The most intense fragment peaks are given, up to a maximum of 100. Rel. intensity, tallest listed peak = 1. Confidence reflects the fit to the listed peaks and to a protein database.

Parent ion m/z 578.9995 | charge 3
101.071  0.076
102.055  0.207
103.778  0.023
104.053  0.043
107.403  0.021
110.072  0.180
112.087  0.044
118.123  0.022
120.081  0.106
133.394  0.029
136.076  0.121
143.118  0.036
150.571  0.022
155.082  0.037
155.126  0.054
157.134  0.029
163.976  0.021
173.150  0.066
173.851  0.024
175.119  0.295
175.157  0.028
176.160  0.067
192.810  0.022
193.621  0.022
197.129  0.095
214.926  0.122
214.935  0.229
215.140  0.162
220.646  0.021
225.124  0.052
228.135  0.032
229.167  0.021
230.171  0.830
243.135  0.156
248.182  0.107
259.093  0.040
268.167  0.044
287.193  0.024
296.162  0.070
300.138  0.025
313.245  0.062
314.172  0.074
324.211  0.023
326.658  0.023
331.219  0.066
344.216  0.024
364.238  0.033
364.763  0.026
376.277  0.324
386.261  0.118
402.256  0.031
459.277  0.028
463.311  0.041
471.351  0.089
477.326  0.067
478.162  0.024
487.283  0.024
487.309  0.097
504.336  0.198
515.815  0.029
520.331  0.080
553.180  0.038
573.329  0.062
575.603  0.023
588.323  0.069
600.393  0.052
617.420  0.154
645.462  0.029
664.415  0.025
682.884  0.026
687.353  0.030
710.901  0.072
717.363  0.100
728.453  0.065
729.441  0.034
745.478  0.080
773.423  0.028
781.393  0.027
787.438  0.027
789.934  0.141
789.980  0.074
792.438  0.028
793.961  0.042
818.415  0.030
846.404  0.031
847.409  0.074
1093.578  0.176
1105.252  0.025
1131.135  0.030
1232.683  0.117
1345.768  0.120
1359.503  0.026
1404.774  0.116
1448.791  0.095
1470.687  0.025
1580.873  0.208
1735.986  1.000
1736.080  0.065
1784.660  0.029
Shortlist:
  [+229.1629]-TAGEEEMIK[+229.1629]IR (high, 90%)
Mods: a TMT 6/10/11-plex tag on the N-terminus and a TMT 6/10/11-plex tag on K9 | Formula: C69[13C]8H133N17[15N]2O23S | Calculated mass: 1733.9752 Da | Bonds covered: 8 of 10 | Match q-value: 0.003 | Protein match: Protein FRG1 (FRG1, Q14331) | Position in protein: 171-181 | Residues the ladder does not order: M7-I8, K9-I10
Peak identities: 230.171 is tag ion, 175.119 is y1+, 102.055 is imm E, 1404.774 is y10+, 717.363 is b5+, 588.323 is b4+, 331.219 is b1+, 573.329 is precursor-NH3+++, 112.087 is imm R-NH3, 104.053 is imm M, 402.256 is b2+, 846.404 is b6+, 818.415 is a6+, 645.462 is y3+, 459.277 is b3+

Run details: Sample organism: Homo sapiens. Recorded for this sample: strain: iPSC line with NKX2-1 GFP and SFTPC tdTomato reporters; material: iPSC-derived alveolar epithelial type 2 cells; genotype: doxycycline-inducible KRAS G12D in AAVS1; extract: whole proteome; tmt mix: doxycycline vs vehicle. The protease here was trypsin. Instrument for these spectra: Q Exactive HF-X. Fragment m/z values are singly charged equivalents where a charge could be assigned, and as recorded otherwise.